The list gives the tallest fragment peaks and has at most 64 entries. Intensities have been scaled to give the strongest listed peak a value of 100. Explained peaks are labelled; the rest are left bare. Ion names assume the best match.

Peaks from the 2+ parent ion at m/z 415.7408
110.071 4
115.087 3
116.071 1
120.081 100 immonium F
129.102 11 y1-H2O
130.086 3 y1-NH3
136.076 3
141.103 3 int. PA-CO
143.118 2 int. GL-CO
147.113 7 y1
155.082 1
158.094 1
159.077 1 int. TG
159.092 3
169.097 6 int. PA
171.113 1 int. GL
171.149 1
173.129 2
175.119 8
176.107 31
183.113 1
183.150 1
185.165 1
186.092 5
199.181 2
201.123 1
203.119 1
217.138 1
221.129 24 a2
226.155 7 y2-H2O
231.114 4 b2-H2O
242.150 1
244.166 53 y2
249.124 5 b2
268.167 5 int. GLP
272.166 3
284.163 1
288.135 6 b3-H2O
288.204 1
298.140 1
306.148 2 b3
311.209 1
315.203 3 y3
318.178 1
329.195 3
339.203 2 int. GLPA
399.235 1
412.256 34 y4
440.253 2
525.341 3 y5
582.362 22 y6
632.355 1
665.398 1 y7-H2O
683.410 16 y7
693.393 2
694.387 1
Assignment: FTGLPAPK
Confidence: confident, 99%
Runners-up: none close
Molecular formula: C40H63N9O10 | Calculated mass: 829.4698 Da | Backbone bonds with an ion: 7 of 7

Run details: Peptides were generated by digestion with trypsin. Fragmentation: HCD.